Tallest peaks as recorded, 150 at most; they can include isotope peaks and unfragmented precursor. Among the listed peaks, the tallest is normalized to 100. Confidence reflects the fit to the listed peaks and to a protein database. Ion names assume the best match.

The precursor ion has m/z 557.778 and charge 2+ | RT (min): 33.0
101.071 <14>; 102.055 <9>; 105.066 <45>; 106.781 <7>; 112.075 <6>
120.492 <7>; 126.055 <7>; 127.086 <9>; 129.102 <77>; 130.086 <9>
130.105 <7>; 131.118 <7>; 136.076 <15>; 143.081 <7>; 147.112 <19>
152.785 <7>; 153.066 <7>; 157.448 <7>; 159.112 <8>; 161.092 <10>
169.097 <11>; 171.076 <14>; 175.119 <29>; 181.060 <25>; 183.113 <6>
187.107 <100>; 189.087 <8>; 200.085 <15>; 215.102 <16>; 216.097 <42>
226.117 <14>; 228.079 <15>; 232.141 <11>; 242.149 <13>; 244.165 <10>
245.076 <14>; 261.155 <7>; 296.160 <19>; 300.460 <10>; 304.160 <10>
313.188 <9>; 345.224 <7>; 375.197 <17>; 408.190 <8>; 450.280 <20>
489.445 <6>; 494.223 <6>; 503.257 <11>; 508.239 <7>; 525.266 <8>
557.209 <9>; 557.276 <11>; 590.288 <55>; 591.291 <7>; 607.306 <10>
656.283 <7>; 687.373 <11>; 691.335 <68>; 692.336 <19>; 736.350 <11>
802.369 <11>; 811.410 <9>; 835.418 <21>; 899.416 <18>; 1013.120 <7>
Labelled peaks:
ion	m/z
y1 +R	175.119
y2 +E	304.160
y3 +A	375.197
y4 +Q	503.257
y5 +S	590.288
y6 +T	691.335
b3 +(pyro)-QAL	296.160
b5 +QT	525.266
y7-NH3	802.369
b5-NH3	508.239
int. ALQ	313.188
immonium Q	101.071
immonium E	102.055
y5 isotope	591.291
y6 isotope	692.336
Likeliest peptide: (pyro)-QALQTSQAER
Confidence in the match: high
Mods: cyclisation to pyroglutamate on the N-terminus
Backbone bonds with an ion: 7 of 9
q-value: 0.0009
Further peaks fit a co-eluting peptide: SQYEIM(ox)AEK, 2+, precursor 557.76. Ions: y1 147.112, b2 216.097, y4 494.223, y5 607.306, y6 736.350, y7 899.416

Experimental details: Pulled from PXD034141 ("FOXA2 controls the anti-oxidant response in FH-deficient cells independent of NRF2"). The biological material was derived from Mus musculus. The sample: strain: Fh1-/- clone 1 cell line; material: cells; genotype: Fh1 knockout; time: 48 hours culture; extract: RIME immunoprecipitation, on-bead tryptic digest. Cleavage enzyme: trypsin. Spectra were acquired by HCD fragmentation; the instrument was Q Exactive HF.